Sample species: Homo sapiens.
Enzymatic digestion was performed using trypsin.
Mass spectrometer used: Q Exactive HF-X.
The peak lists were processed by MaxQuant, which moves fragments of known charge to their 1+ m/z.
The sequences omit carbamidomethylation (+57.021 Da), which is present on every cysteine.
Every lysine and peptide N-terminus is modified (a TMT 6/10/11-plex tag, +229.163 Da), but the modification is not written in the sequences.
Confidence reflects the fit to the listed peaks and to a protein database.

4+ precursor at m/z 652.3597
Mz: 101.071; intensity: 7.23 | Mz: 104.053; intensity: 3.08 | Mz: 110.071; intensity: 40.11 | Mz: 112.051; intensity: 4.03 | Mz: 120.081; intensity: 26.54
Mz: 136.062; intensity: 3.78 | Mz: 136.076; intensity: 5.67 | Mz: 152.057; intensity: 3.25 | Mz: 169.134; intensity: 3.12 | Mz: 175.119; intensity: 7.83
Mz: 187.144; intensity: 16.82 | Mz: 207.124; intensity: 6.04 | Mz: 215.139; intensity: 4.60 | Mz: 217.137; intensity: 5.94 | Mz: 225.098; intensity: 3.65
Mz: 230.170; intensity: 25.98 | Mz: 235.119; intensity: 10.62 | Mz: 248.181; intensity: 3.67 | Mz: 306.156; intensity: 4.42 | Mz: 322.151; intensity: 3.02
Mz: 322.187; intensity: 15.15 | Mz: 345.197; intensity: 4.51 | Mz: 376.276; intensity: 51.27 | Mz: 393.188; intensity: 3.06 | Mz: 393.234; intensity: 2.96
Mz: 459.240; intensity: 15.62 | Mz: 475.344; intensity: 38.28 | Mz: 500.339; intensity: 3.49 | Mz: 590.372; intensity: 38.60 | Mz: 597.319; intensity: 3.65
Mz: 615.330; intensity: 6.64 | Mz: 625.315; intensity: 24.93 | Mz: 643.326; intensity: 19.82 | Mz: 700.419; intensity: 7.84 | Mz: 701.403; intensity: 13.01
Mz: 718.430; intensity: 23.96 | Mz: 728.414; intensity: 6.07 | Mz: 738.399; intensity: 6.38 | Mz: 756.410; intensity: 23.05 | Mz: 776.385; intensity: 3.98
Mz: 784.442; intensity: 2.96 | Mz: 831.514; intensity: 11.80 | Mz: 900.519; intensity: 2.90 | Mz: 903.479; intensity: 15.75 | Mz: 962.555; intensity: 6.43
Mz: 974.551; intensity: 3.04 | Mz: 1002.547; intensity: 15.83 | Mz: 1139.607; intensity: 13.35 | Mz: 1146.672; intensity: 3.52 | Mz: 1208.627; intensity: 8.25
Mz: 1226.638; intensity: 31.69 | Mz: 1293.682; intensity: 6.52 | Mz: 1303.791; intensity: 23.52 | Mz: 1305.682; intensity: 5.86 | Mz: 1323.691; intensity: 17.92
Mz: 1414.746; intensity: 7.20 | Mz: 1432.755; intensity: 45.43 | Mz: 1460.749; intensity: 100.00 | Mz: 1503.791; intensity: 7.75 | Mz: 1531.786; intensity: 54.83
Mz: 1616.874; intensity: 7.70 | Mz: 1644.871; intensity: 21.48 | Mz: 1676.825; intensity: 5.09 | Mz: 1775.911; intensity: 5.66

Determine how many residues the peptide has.
The peptide has 19 residues.

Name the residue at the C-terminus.
K (lysine).

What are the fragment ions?
| m/z | ion |
|---|---|
| 376.276 | y1 +K |
| 475.344 | y2 +V |
| 590.372 | y3 +D |
| 718.430 | y4 +Q |
| 831.514 | y5 +L |
| 962.555 | y6 +M |
| 1146.672 | y8 +AL |
| 345.197 | b1 +D |
| 459.240 | b2 +N |
| 643.326 | b4 +PS |
| 756.410 | b5 +I |
| 903.479 | b6 +F |
| 1002.547 | b7 +V |
| 1139.607 | b8 +H |
| 1226.638 | b9 +S |
| 1323.691 | b10 +P |
| 1460.749 | b11 +H |
| 1531.786 | b12 +A |
| 1644.871 | b13 +L |
| 1775.911 | b14 +M |
| 700.419 | y4-H2O |
| 701.403 | y4-NH3 |
| 625.315 | b4-H2O |
| 738.399 | b5-H2O |
| 1208.627 | b9-H2O |
| 1305.682 | b10-H2O |
| 615.330 | a4 |
| 728.414 | a5 |
| 974.551 | a7 |
| 1432.755 | a11 |
| 1503.791 | a12 |
| 1616.874 | a13 |
| 207.124 | int(PH-CO) |
| 225.098 | int(HS) |
| 235.119 | int(PH) |
| 306.156 | int(PHA) |
| 322.151 | int(HSP) |
| 322.187 | int(HAL) |
| 393.188 | int(SPHA) |
| 101.071 | immonium Q |
| 104.053 | immonium M |
| 110.071 | immonium H |
| 120.081 | immonium F |
| 230.170 | whole tag |

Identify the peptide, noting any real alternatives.
- DNPSIFVHSPHALMLQDVK (confidence 99%)

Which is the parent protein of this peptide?
Lipopolysaccharide-responsive and beige-like anchor protein (LRBA, P50851), residues 438 to 456.